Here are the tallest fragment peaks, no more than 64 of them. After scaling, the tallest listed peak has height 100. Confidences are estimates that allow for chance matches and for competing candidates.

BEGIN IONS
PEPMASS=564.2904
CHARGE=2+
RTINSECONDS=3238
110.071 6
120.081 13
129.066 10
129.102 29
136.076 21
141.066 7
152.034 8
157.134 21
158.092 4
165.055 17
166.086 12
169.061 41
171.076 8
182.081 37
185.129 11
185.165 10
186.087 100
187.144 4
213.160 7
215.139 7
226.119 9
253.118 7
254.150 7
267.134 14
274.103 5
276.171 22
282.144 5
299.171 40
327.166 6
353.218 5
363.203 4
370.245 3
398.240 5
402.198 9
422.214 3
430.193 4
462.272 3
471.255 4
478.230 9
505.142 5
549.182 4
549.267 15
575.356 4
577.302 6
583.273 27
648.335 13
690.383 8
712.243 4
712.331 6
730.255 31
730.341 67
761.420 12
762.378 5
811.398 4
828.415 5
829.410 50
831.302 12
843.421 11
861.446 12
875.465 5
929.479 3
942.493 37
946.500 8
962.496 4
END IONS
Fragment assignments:
182.081: y1
253.118: y2
583.273: y5
730.341: y6
829.410: y7
942.493: y8
186.087: b2
299.171: b3
398.240: b4
875.465: b8
946.500: b9
712.331: y6-H2O
811.398: y7-H2O
169.061: b2-NH3
282.144: b3-NH3
929.479: b9-NH3
158.092: a2
370.245: a4
185.165: internal-LV-CO
213.160: internal-LV
274.103: internal-SDA
276.171: internal-FK
363.203: internal-FKS
402.198: internal-KSDA
462.272: internal-VFKS
478.230: internal-FKSD
120.081: imm. F
136.076: imm. Y
Top hit: GQLVFKSDAY (high)
Modifications: none
Chemical formula: C52H78N12O16
Intensity explained: 62%
Protein's organism: Homo sapiens
Precursor neutral mass: 1126.566 Da

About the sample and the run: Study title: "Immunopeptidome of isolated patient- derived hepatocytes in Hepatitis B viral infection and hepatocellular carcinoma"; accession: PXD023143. This one is from Homo sapiens. Recorded for this sample: extract: HLA-I bound peptides (immunoprecipitation). Sample preparation did not include digestion with a protease. The instrument was Orbitrap Fusion Lumos, and the fragmentation method was HCD.